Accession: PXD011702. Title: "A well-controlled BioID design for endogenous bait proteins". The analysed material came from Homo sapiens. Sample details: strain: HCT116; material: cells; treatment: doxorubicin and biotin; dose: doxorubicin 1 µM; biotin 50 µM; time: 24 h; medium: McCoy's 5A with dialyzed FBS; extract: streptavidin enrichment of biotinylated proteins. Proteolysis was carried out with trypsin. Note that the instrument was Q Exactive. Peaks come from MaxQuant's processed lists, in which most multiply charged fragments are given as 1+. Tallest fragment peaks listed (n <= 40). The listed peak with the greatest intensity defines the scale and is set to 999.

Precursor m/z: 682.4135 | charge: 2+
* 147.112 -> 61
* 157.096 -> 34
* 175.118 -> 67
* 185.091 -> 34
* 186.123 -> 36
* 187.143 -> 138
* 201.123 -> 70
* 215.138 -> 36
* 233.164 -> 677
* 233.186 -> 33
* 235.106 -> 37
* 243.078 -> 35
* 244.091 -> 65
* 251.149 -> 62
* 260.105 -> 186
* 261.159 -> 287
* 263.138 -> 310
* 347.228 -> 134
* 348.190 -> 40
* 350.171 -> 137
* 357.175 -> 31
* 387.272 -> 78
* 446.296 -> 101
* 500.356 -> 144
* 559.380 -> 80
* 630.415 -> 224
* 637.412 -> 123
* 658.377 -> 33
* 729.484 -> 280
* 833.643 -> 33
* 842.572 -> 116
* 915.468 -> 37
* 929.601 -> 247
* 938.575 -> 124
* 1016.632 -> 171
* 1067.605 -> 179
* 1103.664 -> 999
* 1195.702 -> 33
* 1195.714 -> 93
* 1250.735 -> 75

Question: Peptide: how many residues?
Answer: Length: 13 residues.

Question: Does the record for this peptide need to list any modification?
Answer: No modification to report.

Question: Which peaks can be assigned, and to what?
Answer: 147.112 y1 | 347.228 y3 | 446.296 y4 | 559.380 y5 | 630.415 y6 | 729.484 y7 | 842.572 y8 | 929.601 y9 | 1016.632 y10 | 1103.664 y11 | 1250.735 y12 | 261.159 b2 | 348.190 b3 | 233.164 a2 | 201.123 int SL | 235.106 int FS

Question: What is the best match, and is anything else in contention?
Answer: LFSSSLVAIVSLK
Probability: 0.99

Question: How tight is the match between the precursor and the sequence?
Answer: That is an error of +0.1 ppm, since the calculated m/z is 682.4134.

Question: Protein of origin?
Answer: WD repeat domain phosphoinositide-interacting protein 2 (WIPI2, Q9Y4P8), residues 82 to 94.